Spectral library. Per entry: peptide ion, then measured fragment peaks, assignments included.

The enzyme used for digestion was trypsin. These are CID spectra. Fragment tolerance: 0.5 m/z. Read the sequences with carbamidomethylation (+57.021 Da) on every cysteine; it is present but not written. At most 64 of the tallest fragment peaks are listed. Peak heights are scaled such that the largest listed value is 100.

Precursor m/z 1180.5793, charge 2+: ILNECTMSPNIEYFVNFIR
539.2 5
549.3 14 y4
648.4 10 y5
731.1 6
782.3 5
795.5 20 y6
796.5 6 y6 isotope
835.6 3
845.4 9 b7-NH3
862.4 4 b7
913.6 3
914.4 4
931.5 5 b8-H2O
932.4 9 b8-NH3
946.6 4
949.4 7 b8
958.6 21 y7
959.6 10 y7 isotope
1011.1 4
1087.6 27 y8
1088.6 13 y8 isotope
1095.5 5
1097.7 3
1200.7 4 y9
1209.7 3
1256.6 5 b11-NH3
1273.0 3
1273.6 9 b11
1274.7 7 b11 isotope
1275.7 4
1314.8 5 y10
1324.7 8
1326.8 4
1385.9 4
1393.8 7 y11-H2O
1394.6 5
1402.5 6 b12
1403.7 6
1411.8 100 y11
1412.8 83 y11 isotope
1413.7 13
1426.4 7
1448.8 4
1449.8 4
1461.6 6
1481.8 3 y12-NH3
1498.8 62 y12
1499.8 48 y12 isotope
1500.8 5
1563.6 4
1565.6 5 b13
1566.7 7
1629.9 11 y13
1630.9 12 y13 isotope
1631.8 4
1712.9 4
1713.8 4
1730.8 11 y14
1731.9 7 y14 isotope
1794.9 7 b15-NH3
1811.8 7 b15
1812.8 7 b15 isotope
1892.6 4
1927.6 3
ID confidence: near certain, 99%

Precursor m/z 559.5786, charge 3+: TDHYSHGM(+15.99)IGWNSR
262.2 7 y2
291.9 7
333.3 6
336.2 6 b3-H2O
348.3 6
354.2 12 b3
357.3 9
360.3 7
365.3 24
371.5 7
375.3 10
376.4 14 y3
390.5 16
399.8 23 b7++
407.9 14
418.4 8
421.7 11
423.0 6
425.0 8
427.3 10
429.3 7
432.0 15
433.0 9
466.5 77
471.1 12
473.3 46 b8++
474.4 16
475.6 6
480.0 9
481.5 11
482.6 7
483.9 8
562.3 23 y4
563.3 12
580.9 17 y10++
586.3 7 b5-H2O
603.3 27
604.2 7
619.3 100 y5
620.3 31 y5 isotope
621.3 6
627.5 8
630.6 18
645.3 12
662.5 52 y11++
663.4 7
684.7 9
699.0 15
716.4 11
723.3 6 b6-H2O
726.3 15
727.0 10
731.0 38 y12++
732.3 53 y6
733.4 17 y6 isotope
735.6 6
741.3 6 b6
744.4 19
803.5 10
857.4 6
872.5 6
879.4 6 y7
918.3 16
936.5 8 y8
ID confidence: near certain, 99%

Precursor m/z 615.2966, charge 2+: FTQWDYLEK
221.2 7 a2
231.2 5 b2-H2O
240.2 3
243.2 6
249.2 12 b2
258.2 5 y2-H2O
276.3 6 y2
356.3 4
359.4 12 b3-H2O
377.3 6 b3
389.3 13 y3
413.3 5
482.5 81 y7-H2O++
483.4 5
484.5 3
485.4 3
491.4 13 y7++
523.0 7
524.1 3
525.0 6
533.4 6
535.4 5
538.4 6
641.6 6
643.4 4
644.4 4
662.6 6
667.4 35 y5
668.5 10 y5 isotope
676.4 4
678.3 8 b5
679.3 4 b5 isotope
689.4 3
712.2 6
714.4 7
715.4 4
716.5 7
728.5 10
756.7 4
771.3 5
784.2 12
805.4 15
806.3 4
807.7 7
808.6 5
815.5 9
816.5 6
841.4 6 b6
853.5 100 y6
854.5 31 y6 isotope
944.6 5
954.5 5 b7
964.6 13 y7-NH3
965.5 4 y7-NH3 isotope
981.5 61 y7
982.5 21 y7 isotope
985.5 10
986.6 11
987.6 4
1065.5 4
1082.6 8 y8
1083.6 9 b8
1084.6 3 b8 isotope
1092.6 9
ID confidence: near certain, 99%